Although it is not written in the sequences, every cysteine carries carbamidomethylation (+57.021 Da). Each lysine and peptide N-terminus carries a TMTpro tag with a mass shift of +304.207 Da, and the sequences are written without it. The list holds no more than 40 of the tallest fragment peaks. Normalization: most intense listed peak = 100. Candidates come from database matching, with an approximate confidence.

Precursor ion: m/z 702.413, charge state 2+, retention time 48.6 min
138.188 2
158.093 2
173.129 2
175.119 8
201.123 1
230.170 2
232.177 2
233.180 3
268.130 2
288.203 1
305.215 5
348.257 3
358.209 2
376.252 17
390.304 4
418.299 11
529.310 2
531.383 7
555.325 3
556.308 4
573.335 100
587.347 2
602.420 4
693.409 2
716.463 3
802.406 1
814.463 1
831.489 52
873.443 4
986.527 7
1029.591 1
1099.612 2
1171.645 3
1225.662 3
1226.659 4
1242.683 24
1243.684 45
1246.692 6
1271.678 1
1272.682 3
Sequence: LLANDPTSLR
Assignment confidence: 99%
Calculated monoisotopic mass: 1402.8105 Da
Explained intensity: 65%
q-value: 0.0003
Protein match: Serine/threonine-protein kinase mTOR (Mtor, Q9JLN9)
Protein positions: 2208-2217
Taxon: Mus musculus
Measured neutral mass: 1402.811 Da
Peptide ends: one end was not made by the enzyme
Stretches of unproven order: P6-T7
Fragment annotation: 158.093 y1-NH3, 173.129 SL-CO internal, 175.119 y1, 201.123 SL internal, 288.203 y2, 305.215 intact tag, 358.209 y3-NH3, 390.304 a1, 418.299 b1, 531.383 b2, 555.325 y5-H2O, 556.308 y5-NH3, 573.335 y5, 602.420 b3, 693.409 precursor-H2O(2+), 716.463 b4, 802.406 y7, 814.463 b5-NH3, 831.489 b5, 873.443 y8, 986.527 y9, 1029.591 b7

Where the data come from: Material from Mus musculus was analysed. Streptavidin bead enrichment of biotinylated proteins, on-bead trypsin digestion, TMTpro labelling, pooling, high-pH reversed-phase fractionation (6 or 12 fractions); nanoLC on Accucore C18 with FAIMS on Orbitrap Exploris 480 or Ascend, HCD MS2. The sample: extract: streptavidin-enriched biotinylated proteins; fraction: fraction 7. The protein sample was treated with trypsin for digestion. Frag. method: HCD.